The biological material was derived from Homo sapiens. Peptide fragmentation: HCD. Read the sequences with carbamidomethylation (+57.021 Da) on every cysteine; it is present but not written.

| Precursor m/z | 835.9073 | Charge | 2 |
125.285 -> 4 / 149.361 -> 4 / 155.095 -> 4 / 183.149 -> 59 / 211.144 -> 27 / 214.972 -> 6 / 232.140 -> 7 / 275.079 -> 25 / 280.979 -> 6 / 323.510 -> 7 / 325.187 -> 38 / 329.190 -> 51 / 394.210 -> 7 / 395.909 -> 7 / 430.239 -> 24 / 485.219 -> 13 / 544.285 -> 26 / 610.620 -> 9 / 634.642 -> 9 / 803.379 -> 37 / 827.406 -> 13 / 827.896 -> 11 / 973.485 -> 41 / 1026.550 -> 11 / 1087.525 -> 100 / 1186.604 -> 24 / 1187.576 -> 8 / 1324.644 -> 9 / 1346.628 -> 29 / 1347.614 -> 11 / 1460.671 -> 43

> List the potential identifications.
#1 PINCVNGLCVNTPGR	confident, 99%

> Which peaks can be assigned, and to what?
232.14  y2
329.19  y3
430.24  y4
544.29  y5
803.38  y7
973.49  y9
1087.53  y10
1186.60  y11
1346.63  y12
1460.67  y13
211.14  b2
325.19  b3
485.22  b4
183.15  a2
827.41  precursor-NH3++
275.08  int(NC)